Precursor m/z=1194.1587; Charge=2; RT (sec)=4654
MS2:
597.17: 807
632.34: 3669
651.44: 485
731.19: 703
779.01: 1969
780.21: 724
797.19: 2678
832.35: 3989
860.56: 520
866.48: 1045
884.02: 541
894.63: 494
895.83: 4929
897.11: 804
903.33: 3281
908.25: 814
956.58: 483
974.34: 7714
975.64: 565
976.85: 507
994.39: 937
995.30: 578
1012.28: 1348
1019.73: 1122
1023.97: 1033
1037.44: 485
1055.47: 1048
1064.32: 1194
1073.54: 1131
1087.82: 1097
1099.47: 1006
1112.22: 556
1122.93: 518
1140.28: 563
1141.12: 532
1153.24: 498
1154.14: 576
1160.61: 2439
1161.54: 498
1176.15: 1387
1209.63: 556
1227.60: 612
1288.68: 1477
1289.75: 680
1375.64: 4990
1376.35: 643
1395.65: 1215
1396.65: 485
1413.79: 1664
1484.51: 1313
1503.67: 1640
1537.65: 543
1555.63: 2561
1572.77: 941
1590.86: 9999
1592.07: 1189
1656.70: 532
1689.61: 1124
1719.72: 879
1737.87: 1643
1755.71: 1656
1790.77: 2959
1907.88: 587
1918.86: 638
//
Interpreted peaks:
  1590.86 y16
  974.34 y10
  1375.64 y14
  895.83 y18^2
  832.35 y8
  632.34 y6
  903.33 y9
  1790.77 y18
  797.19 b7
  1555.63 b15
  1160.61 y12
  1413.79 b13
  1755.71 b17
  1737.87 b17-18
  1503.67 y15
  1288.68 y13
  1012.28 b9
  1484.51 b14
  1395.65 b13-18
  1073.54 y11
  1689.61 y17
  1087.82 y21^2
  1055.47 y11-18
  866.48 b8-18
  1023.97 y20^2
  1099.47 b10
  1572.77 y16-18
  994.39 b9-18
  597.17 b5
  731.19 y7
  1289.75 y13 isotope
  1918.86 y19
  1227.60 b11
  1209.63 b11-18
  1537.65 b15-18
  1656.70 b16
  1161.54 y12 isotope
  956.58 y10-18
Sequence: IVQQQTVSQSQSVAATVSTIAIK
Conf.: very strong
Next best: none found
Modifications: none | Precursor mass error: -1.6 ppm | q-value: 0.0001 | Measured neutral mass: 2386.303 Da | Order not shown by the fragments: I1-V2, S18-K23

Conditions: Proteins were cut into peptides with trypsin. The measurements used Orbitrap Fusion Lumos as the mass spectrometer and CID for fragmentation. Fragment masses are of low resolution, good to about 0.5 m/z.